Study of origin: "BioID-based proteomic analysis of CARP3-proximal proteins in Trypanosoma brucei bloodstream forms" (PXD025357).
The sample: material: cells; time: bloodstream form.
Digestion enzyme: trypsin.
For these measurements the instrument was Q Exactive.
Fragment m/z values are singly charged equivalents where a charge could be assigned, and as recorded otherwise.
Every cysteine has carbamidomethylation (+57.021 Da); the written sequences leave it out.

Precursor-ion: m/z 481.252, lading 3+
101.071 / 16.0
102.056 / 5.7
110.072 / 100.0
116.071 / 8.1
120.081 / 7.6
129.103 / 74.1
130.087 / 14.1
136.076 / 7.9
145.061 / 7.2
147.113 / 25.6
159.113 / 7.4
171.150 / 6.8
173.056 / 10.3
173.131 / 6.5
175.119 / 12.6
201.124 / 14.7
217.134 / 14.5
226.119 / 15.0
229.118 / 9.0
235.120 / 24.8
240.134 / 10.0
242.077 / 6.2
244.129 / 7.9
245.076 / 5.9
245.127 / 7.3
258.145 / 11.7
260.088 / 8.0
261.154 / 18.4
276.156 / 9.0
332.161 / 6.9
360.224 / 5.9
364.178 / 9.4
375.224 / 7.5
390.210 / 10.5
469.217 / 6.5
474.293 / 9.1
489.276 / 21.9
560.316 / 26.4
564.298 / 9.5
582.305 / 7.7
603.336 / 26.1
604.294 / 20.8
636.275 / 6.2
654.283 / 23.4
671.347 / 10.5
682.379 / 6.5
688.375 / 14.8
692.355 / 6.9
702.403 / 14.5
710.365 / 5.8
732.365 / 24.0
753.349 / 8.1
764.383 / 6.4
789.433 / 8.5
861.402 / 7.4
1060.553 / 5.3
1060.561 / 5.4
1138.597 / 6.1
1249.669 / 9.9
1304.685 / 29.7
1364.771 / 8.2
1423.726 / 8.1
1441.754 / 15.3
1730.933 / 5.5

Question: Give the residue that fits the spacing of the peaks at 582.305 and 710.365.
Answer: It works out to 128.060, which fits glutamine (Q) (residue mass 128.059).

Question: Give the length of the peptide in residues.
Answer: 12 residues long.

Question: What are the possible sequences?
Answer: HPFSLQKDEVNK
Probability: 99%

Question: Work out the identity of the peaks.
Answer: 147.11 (y1), 261.15 (y2), 360.22 (y3), 604.29 (y5), 1060.56 (y9), 1304.69 (y11), 235.12 (b2), 469.22 (b4), 582.31 (b5), 710.37 (b6), 129.10 (y1-H2O), 130.09 (y1-NH3), 244.13 (y2-NH3), 364.18 (b3-H2O), 564.30 (b5-H2O), 692.36 (b6-H2O), 332.16 (int. PFS), 101.07 (imm Q), 102.06 (imm E), 110.07 (imm H), 120.08 (imm F)

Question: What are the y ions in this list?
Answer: y1, y2, y3, y5, y9 and y11.

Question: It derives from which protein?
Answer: Flagellar attachment zone protein 1 conserved domain-containing protein (1F7.250, Q586D0), residues 154 to 165.

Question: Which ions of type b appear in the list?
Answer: b2, b4, b5 and b6.